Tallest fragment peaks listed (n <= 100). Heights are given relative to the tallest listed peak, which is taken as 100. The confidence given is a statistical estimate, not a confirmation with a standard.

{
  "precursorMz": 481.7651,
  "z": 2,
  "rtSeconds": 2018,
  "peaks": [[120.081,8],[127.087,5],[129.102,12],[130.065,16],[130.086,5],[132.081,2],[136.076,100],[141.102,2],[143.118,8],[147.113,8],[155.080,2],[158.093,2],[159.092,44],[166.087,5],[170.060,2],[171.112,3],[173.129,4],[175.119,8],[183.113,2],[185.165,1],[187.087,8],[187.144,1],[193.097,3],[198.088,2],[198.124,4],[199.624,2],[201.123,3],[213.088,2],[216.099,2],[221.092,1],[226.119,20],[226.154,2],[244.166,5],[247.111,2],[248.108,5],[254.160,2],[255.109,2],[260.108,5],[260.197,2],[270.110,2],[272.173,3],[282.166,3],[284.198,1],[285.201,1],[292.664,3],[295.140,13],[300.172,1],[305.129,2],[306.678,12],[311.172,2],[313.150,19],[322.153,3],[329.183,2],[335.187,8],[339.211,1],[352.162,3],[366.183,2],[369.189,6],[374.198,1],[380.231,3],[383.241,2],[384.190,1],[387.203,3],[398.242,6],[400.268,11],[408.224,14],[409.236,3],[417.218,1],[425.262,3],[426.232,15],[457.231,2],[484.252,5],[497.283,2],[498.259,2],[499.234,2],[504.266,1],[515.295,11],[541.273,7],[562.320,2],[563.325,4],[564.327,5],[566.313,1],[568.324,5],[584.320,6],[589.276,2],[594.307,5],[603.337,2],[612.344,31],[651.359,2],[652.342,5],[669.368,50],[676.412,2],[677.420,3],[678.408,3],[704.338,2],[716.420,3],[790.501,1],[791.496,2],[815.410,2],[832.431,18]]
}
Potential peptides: {"VM[Oxidation]IVDEIK": 0.90}
Modified residues: oxidation on M2
Precursor mass error: +0.2 ppm
Matched intensity: 6%
Bond coverage: 5 of 7
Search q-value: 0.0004
Fragment matches: 147.113: y1, 260.197: y2, 504.266: y4, 603.337: y5, 716.420: y6, 247.111: b2, 129.102: y1-H2O, 130.086: y1-NH3, 183.113: b2-CH4SO

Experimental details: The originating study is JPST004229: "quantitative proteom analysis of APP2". Taxon: Arabidopsis thaliana. The proteins underwent trypsin digestion. The fragmentation method was HCD, and the measurements were made on Orbitrap Exploris 480.